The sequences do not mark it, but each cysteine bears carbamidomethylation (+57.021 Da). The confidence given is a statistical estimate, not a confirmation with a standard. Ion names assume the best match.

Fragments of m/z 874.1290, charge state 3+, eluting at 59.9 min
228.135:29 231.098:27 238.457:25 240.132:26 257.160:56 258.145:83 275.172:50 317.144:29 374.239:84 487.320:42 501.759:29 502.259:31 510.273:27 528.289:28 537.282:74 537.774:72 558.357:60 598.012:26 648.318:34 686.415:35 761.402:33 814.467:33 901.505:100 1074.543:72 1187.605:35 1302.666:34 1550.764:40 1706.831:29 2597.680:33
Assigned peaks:
y2 +QK	275.172
y3 +V	374.239
y4 +L	487.320
y5 +A	558.357
y6 +Q	686.415
y7 +Q	814.467
y8 +S	901.505
y2-H2O	257.160
y2-NH3	258.145
b9-H2O(2+)	501.759
b10-NH3(2+)	537.774
b11-NH3	1187.605
int(TE)	231.098
b9-H2O(2+) 13C	502.259
Proposed peptides:
  QASIQHIQNAIDTEK(ac)SQQALVQK [probable]
Monoisotopic mass: 2619.3616 Da | Error: +1.3 ppm | Explained intensity: 58% | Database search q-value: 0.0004 | Protein match: ATP synthase peripheral stalk subunit b, mitochondrial (ATP5PB, P24539) | Position in protein: 140-162 | Protein's organism: Homo sapiens | Measured neutral mass: 2619.365 Da | Residues whose order the peaks leave open: Q1-K15, Q22-K23

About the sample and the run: The material is from Homo sapiens. The sample: strain: SGBS; material: differentiating adipocytes (cells); treatment: adipogenic differentiation; extract: acetyl-lysine immunoaffinity enriched peptides. Cleavage enzyme: trypsin. What were the spectra measured on? Q Exactive HF.